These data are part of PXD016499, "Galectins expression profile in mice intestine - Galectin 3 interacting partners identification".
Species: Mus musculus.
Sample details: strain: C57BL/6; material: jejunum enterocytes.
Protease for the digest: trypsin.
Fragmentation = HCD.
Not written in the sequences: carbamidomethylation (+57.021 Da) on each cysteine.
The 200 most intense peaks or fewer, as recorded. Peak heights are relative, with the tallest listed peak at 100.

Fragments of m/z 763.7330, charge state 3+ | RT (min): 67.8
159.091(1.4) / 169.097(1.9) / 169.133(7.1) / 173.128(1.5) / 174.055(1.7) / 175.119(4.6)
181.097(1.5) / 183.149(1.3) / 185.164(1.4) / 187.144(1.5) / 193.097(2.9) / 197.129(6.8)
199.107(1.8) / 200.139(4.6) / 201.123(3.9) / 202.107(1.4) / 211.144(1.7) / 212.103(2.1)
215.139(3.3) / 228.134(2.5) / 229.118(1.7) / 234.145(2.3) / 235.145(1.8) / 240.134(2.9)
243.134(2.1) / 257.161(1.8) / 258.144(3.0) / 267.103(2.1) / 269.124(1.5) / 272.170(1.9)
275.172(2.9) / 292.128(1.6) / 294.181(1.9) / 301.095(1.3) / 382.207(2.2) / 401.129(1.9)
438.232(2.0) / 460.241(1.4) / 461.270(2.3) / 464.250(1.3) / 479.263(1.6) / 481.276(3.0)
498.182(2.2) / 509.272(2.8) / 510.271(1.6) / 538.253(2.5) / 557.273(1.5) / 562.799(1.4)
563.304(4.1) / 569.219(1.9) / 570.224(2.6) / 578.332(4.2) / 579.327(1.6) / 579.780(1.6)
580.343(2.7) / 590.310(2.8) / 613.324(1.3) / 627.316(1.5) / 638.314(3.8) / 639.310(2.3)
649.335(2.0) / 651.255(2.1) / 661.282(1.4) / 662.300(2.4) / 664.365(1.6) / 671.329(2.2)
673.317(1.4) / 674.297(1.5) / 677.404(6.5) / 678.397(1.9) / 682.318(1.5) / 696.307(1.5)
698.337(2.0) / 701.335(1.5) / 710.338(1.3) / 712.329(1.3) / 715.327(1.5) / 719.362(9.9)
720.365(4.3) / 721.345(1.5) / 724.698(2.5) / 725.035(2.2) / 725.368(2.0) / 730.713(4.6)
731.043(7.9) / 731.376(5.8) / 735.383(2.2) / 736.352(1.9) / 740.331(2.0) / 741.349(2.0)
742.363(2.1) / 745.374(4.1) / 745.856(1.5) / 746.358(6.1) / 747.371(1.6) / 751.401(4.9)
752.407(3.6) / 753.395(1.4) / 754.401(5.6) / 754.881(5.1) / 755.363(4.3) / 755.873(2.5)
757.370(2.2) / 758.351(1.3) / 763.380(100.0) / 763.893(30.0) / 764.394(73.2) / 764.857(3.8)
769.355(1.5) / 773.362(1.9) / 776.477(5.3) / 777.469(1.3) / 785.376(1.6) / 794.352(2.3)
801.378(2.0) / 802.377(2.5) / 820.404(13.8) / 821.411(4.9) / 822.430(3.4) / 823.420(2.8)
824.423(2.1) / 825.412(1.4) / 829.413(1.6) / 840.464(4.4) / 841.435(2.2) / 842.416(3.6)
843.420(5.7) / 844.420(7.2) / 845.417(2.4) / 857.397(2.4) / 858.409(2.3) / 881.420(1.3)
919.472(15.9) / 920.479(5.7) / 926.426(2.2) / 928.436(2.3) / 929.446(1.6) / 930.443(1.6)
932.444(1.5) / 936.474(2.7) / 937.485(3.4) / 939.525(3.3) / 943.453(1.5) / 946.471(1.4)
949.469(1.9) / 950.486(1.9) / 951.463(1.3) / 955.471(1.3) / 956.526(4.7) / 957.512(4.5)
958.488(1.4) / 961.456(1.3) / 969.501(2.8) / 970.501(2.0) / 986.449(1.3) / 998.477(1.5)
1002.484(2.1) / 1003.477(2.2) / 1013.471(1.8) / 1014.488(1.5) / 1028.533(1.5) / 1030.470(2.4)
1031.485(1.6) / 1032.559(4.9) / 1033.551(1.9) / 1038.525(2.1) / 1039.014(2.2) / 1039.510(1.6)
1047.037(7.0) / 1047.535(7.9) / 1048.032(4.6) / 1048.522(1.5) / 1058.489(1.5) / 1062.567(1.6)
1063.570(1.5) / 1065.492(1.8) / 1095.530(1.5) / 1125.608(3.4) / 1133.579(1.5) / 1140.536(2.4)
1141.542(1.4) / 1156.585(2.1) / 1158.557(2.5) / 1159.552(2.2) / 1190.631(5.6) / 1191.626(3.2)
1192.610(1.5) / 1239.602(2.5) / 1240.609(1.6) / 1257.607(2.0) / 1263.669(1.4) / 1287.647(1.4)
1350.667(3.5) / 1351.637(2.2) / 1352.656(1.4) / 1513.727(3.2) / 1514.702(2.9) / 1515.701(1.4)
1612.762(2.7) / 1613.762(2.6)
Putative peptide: VPPNGLVVYCGTIVTEEGKEK [99%]
Modified residues: only the fixed ones
Error: +2.2 ppm
Matched intensity: 26%
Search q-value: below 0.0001
Source protein: Eukaryotic peptide chain release factor subunit 1 (Etf1, Q8BWY3)
Explained peaks: 169.133 [a2+] | 197.129 [b2+] | 258.144 [y2-H2O+] | 269.124 [internal PNG] | 294.181 [b3+] | 382.207 [internal PNGL] | 460.241 [y8++] | 461.270 [y4+] | 479.263 [internal PPNGL] | 481.276 [internal PNGLV] | 578.332 [b6+] | 580.343 [internal PNGLVV] | 590.310 [y5+] | 677.404 [b7+] | 701.335 [y6-H2O+] | 719.362 [y6+] | 720.365 [y6+ isotope] | 730.713 [y20+++] | 731.043 [y20+++ isotope] | 731.376 [y20+++ 2nd isotope] | 757.370 [y13++] | 776.477 [b8+] | 820.404 [y7+] | 821.411 [y7+ isotope] | 919.472 [y8+] | 920.479 [y8+ isotope] | 939.525 [b9+] | 1032.559 [y9+] | 1038.525 [y19-NH3++] | 1047.037 [y19++] | 1047.535 [y19++ isotope] | 1048.032 [y19++ 2nd isotope] | 1156.585 [b11+] | 1190.631 [y11+] | 1191.626 [y11+ isotope] | 1239.602 [b12-H2O+] | 1240.609 [b12-H2O+ isotope] | 1257.607 [b12+] | 1350.667 [y12+] | 1513.727 [y13+] | 1612.762 [y14+] | 1613.762 [y14+ isotope]